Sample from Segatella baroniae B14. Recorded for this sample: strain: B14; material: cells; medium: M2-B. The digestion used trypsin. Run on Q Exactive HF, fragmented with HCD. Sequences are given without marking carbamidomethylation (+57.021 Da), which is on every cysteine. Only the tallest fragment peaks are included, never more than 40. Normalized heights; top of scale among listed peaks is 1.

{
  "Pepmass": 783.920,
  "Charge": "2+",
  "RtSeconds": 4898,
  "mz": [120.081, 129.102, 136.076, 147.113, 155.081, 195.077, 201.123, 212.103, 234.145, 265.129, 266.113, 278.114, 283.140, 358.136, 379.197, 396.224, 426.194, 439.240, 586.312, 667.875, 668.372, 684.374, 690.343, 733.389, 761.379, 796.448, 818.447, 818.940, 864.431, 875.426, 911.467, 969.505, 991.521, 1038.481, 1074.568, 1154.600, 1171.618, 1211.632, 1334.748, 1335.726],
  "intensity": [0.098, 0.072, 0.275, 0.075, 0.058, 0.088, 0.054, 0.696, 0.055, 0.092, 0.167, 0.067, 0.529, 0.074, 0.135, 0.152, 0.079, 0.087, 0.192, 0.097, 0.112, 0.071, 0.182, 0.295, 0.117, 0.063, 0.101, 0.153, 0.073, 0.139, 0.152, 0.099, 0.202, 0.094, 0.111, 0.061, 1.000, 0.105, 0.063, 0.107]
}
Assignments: y10 at 1171.618, b2 at 212.103, b3 at 283.140, y6 at 733.389, y10^2 at 586.312, b3-NH3 at 266.113, b4 at 396.224, b4-NH3 at 379.197, y9 at 1074.568, immonium F at 120.081, b3-H2O at 265.129, b2-NH3 at 195.077, int PPLM at 439.240, y1 at 147.113, y7 at 864.431, y1-H2O at 129.102, y10-NH3 at 1154.600
Potential peptides:
* NPALPPLMPFLDNK	0.99
Modified residues: none | Elemental formula: C73H115N17O19S | Bond coverage: 7 of 13 | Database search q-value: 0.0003 | Order not fixed by the main ion series: N1-P2, P6-L7, P9-N13
Likely also present: VPTSWILDGIEVYNAGGENVSK (3+, m/z 783.40): y2 at 234.145, b6 at 684.374, y7 at 690.343, y8 at 761.379, y9 at 875.426, b9 at 969.505, y10 at 1038.481, b11 at 1211.632